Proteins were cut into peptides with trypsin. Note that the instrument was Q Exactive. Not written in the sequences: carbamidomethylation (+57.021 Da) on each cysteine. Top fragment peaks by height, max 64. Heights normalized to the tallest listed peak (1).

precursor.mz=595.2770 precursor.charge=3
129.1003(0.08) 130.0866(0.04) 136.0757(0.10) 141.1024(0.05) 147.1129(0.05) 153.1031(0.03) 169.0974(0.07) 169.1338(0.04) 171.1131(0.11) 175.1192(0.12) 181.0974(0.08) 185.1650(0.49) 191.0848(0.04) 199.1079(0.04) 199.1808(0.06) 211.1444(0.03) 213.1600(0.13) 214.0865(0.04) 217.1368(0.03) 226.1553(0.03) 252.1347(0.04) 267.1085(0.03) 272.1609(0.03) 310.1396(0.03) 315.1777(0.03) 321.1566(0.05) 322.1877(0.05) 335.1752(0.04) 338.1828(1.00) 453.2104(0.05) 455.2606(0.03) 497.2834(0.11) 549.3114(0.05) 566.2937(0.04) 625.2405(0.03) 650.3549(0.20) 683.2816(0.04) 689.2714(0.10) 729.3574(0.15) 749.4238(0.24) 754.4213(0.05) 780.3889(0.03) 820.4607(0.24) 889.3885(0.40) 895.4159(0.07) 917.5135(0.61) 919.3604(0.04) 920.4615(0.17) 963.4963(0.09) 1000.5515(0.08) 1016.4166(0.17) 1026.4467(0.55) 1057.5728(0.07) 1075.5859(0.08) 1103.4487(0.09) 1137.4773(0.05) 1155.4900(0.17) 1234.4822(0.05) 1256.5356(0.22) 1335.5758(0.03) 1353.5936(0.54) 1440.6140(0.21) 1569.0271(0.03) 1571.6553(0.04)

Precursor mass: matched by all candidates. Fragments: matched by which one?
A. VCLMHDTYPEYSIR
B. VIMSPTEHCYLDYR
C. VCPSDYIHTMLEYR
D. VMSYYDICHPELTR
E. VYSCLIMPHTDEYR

Option B.

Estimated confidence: very high, 99%
Labelled peaks: 338.1828 is y2, 1026.4467 is y7, 1353.5936 is y10, 185.1650 is a2, 889.3885 is y6, 1256.5356 is y9, 1440.6140 is y11, 1155.4900 is y8, 729.3574 is y5, 213.1600 is b2, 175.1192 is y1, 136.0757 is immonium Y, 181.0974 is int. PT-H2O, 1137.4773 is y8-H2O, 453.2104 is y3, 321.1566 is y2-NH3, 1571.6553 is y12, 566.2937 is y4, 199.1079 is int. PT, 625.2405 is int. PTEHC, 267.1085 is int. EH, 1335.5758 is y10-H2O
Probable co-eluting peptide: IGTPAVTTLGMK (2+, m/z 594.84): 147.1129 is y1, 171.1131 is b2, 272.1609 is b3, 335.1752 is y3, 650.3549 is y6, 749.4238 is y7, 820.4607 is y8, 917.5135 is y9, 1075.5859 is y11